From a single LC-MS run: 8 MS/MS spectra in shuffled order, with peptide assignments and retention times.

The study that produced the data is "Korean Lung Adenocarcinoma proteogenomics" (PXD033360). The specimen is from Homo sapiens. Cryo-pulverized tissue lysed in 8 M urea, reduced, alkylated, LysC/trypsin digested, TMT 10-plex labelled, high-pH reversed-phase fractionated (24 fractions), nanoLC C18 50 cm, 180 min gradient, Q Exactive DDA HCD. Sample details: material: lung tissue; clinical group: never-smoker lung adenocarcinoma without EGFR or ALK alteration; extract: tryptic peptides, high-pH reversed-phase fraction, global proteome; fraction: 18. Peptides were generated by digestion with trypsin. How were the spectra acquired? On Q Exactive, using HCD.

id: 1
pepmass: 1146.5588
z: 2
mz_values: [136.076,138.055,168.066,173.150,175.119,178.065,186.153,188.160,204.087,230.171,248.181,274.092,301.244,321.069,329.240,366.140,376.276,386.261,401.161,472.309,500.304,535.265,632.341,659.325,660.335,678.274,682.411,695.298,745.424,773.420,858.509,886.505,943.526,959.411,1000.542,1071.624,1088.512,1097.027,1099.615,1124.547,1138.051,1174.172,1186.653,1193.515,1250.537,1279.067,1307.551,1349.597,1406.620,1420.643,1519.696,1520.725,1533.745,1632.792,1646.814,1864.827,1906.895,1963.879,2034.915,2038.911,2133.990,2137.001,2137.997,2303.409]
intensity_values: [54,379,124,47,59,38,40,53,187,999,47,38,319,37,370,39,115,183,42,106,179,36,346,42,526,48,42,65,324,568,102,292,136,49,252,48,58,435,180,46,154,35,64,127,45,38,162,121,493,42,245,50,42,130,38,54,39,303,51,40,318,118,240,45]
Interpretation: [TMT6plex]-VGNC[Carbamidomethyl]LIGGVSFTYC[Carbamidomethyl]C[Carbamidomethyl]TRV
ID confidence: 99%
What each peak is: 136.076 is immonium Y, 230.171 is intact tag, 301.244 is a1, 321.069 is internal-C[Carbamidomethyl]C[Carbamidomethyl], 329.240 is b1, 386.261 is b2, 472.309 is a3, 500.304 is b3, 535.265 is y4, 632.341 is a4, 660.335 is b4, 678.274 is y5-NH3, 695.298 is y5, 745.424 is a5, 773.420 is b5, 858.509 is a6, 886.505 is b6, 943.526 is b7, 959.411 is y7, 1000.542 is b8, 1071.624 is a9, 1099.615 is b9, 1138.051 is precursor-NH3²⁺, 1186.653 is b10, 1193.515 is y9, 1349.597 is y11, 1406.620 is y12, 1519.696 is y13, 1632.792 is y14, 1963.879 is y17
RT: 162.4 min

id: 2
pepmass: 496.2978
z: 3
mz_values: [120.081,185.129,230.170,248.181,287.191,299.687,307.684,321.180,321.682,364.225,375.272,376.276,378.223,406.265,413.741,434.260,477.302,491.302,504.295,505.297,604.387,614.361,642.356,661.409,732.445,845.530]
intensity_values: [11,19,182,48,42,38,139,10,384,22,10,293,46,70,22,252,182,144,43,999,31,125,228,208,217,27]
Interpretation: [TMT6plex]-GFAHLAGLDK[TMT6plex]
ID confidence: 99%
What each peak is: 120.081 is immonium F, 185.129 is internal-LA, 230.170 is intact tag, 287.191 is b1, 321.682 is b4²⁺, 376.276 is y1, 378.223 is b5²⁺, 406.265 is a2, 413.741 is b6²⁺, 434.260 is b2, 477.302 is a3, 491.302 is y2, 505.297 is b3, 604.387 is y3, 614.361 is a4, 642.356 is b4, 661.409 is y4, 732.445 is y5, 845.530 is y6
RT: 136.2 min

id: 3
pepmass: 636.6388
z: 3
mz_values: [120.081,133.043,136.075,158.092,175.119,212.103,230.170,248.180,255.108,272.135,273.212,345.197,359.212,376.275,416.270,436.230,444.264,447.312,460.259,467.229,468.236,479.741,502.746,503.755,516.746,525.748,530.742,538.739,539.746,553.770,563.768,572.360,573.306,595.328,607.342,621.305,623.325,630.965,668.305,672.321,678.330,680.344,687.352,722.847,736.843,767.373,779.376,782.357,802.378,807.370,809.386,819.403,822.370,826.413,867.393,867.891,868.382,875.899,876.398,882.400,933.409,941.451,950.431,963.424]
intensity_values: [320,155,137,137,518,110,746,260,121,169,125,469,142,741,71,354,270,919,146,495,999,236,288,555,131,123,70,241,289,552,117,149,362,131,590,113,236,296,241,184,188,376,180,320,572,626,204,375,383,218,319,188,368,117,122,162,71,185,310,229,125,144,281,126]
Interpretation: [TMT6plex]-DVENDRQGEAEFNR
ID confidence: 99%
What each peak is: 120.081 is immonium F, 158.092 is y1-NH3, 175.119 is y1, 230.170 is intact tag, 272.135 is y2-NH3, 345.197 is b1, 416.270 is a2, 436.230 is y3, 444.264 is b2, 479.741 is b6²⁺, 553.770 is y9²⁺, 563.768 is b8-NH3²⁺, 573.306 is b3, 630.965 is precursor-NH3³⁺, 668.305 is y11²⁺, 672.321 is b10²⁺, 687.352 is b4, 736.843 is b11²⁺, 782.357 is y13²⁺, 802.378 is b5, 822.370 is y7, 867.393 is b13²⁺, 867.891 is b13²⁺ iso1, 933.409 is y8-NH3, 941.451 is b6-NH3, 950.431 is y8
RT: 93.9 min

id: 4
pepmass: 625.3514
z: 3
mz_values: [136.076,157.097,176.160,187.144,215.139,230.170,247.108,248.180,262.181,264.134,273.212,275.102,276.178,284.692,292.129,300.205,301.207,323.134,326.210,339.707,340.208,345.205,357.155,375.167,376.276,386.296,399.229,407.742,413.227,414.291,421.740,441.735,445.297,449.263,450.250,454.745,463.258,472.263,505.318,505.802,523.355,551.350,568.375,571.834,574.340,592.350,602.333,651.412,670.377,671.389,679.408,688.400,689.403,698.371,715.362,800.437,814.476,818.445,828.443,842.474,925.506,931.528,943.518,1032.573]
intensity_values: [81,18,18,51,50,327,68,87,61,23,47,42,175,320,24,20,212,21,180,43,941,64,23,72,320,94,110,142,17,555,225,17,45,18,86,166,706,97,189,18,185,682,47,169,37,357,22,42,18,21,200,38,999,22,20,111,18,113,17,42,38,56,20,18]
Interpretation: [TMT6plex]-ALHQYTLEPSEK[TMT6plex]
ID confidence: 99%
What each peak is: 136.076 is immonium Y, 187.144 is internal-TL-CO, 215.139 is internal-TL, 230.170 is intact tag, 264.134 is internal-QY-CO, 273.212 is a1, 276.178 is b3²⁺, 292.129 is internal-QY, 301.207 is b1, 340.208 is b4²⁺, 345.205 is y4²⁺, 376.276 is y1, 386.296 is a2, 413.227 is b5-NH3²⁺, 414.291 is b2, 421.740 is b5²⁺, 463.258 is b6-H2O²⁺, 472.263 is b6²⁺, 505.318 is y2, 523.355 is a3, 551.350 is b3, 574.340 is y3-H2O, 592.350 is y3, 651.412 is a4, 671.389 is y4-H2O, 679.408 is b4, 689.403 is y4, 800.437 is y5-H2O, 814.476 is a5, 818.445 is y5, 842.474 is b5, 925.506 is b6-H2O, 931.528 is y6, 943.518 is b6, 1032.573 is y7
RT: 116.8 min

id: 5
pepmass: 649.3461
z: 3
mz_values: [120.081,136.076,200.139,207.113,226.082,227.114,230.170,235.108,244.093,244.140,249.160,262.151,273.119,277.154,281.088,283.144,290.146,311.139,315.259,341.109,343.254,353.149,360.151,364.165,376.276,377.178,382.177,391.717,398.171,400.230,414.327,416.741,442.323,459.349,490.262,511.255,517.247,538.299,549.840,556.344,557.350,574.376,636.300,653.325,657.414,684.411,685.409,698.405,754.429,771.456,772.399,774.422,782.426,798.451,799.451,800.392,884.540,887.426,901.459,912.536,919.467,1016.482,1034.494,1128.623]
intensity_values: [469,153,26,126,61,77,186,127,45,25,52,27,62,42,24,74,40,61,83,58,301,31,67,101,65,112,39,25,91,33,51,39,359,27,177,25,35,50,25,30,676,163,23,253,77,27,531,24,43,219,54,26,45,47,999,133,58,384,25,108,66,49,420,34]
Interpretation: [TMT6plex]-LVDQNIFSFYLSRD
ID confidence: 99%
What each peak is: 120.081 is immonium F, 136.076 is immonium Y, 207.113 is internal-FS-CO, 230.170 is intact tag, 235.108 is internal-FS, 244.093 is internal-DQ, 244.140 is internal-SR, 249.160 is internal-YL-CO, 273.119 is y2-NH3, 277.154 is internal-YL, 283.144 is internal-FY-CO, 290.146 is y2, 311.139 is internal-FY, 315.259 is a1, 343.254 is b1, 360.151 is y3-NH3, 364.165 is internal-FSF-H2O, 377.178 is y3, 382.177 is internal-FSF, 398.171 is internal-SFY, 414.327 is a2, 442.323 is b2, 490.262 is y4, 511.255 is internal-SFYL, 557.350 is b3, 636.300 is y5-NH3, 653.325 is y5, 657.414 is a4, 685.409 is b4, 771.456 is a5, 782.426 is b5-NH3, 799.451 is b5, 800.392 is y6, 884.540 is a6, 887.426 is y7, 912.536 is b6, 1016.482 is y8-H2O, 1034.494 is y8, 1128.623 is b8-H2O
RT: 177.6 min

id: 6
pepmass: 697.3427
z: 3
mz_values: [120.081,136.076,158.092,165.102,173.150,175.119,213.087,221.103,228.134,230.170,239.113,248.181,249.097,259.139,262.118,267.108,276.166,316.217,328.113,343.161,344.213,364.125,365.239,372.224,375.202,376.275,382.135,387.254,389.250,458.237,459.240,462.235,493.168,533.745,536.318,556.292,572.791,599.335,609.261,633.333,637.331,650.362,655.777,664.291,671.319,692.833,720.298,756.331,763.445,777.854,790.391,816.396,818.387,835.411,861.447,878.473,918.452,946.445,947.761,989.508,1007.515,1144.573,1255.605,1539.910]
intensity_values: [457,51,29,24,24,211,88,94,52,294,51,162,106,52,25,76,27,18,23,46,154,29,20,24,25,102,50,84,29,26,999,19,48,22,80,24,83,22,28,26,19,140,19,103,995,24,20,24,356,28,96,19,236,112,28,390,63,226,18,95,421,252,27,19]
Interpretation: [TMT6plex]-NDPDFQHEDLNFLTR
ID confidence: 99%
What each peak is: 120.081 is immonium F, 158.092 is y1-NH3, 175.119 is y1, 213.087 is internal-DP, 228.134 is internal-LN, 230.170 is intact tag, 239.113 is internal-HE-CO, 249.097 is internal-HE-H2O, 259.139 is y2-NH3, 262.118 is internal-NF, 267.108 is internal-HE, 276.166 is y2, 316.217 is a1, 328.113 is internal-DPD, 343.161 is internal-DLN, 344.213 is b1, 364.125 is internal-HED-H2O, 372.224 is y3-NH3, 375.202 is internal-LNF, 382.135 is internal-HED, 389.250 is y3, 459.240 is b2, 533.745 is b7-NH3²⁺, 536.318 is y4, 556.292 is b3, 572.791 is y9²⁺, 633.333 is y5-NH3, 650.362 is y5, 655.777 is b9-NH3²⁺, 664.291 is b9²⁺, 671.319 is b4, 763.445 is y6, 777.854 is b11²⁺, 790.391 is a5, 816.396 is y13²⁺, 818.387 is b5, 861.447 is y7-NH3, 878.473 is y7, 918.452 is a6, 946.445 is b6, 989.508 is y8-H2O, 1007.515 is y8, 1144.573 is y9, 1255.605 is y10-NH3
RT: 149.6 min

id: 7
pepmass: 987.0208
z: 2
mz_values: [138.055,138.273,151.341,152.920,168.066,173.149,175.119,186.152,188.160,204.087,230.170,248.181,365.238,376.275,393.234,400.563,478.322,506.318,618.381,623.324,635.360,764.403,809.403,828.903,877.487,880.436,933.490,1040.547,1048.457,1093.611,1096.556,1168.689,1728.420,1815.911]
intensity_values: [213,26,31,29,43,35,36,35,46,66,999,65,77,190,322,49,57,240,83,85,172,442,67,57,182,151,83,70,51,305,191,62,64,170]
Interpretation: [TMT6plex]-YLQ[Deamidated]EIYNSNNQK[TMT6plex]
ID confidence: 99%
What each peak is: 230.170 is intact tag, 365.238 is a1, 376.275 is y1, 393.234 is b1, 478.322 is a2, 506.318 is b2, 618.381 is y3, 635.360 is b3, 764.403 is b4, 877.487 is b5, 933.490 is y6, 1040.547 is b6, 1096.556 is y7
RT: 147.8 min

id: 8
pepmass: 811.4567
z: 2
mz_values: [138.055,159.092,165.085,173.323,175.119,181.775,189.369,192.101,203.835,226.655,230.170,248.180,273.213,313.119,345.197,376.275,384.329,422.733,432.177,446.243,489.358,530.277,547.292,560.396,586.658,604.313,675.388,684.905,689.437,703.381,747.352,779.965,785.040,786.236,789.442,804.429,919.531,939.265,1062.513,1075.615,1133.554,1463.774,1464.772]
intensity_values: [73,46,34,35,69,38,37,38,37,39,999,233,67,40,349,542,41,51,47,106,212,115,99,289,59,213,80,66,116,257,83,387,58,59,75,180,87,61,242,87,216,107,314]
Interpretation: [TMT6plex]-N[Deamidated]TTGVTEEALK[TMT6plex]
ID confidence: 99%
What each peak is: 230.170 is intact tag, 345.197 is b1, 376.275 is y1, 446.243 is b2, 489.358 is y2, 547.292 is b3, 560.396 is y3, 604.313 is b4, 675.388 is a5, 689.437 is y4, 703.381 is b5, 804.429 is b6, 919.531 is y6, 1062.513 is b8, 1075.615 is y8, 1133.554 is b9
RT: 125.5 min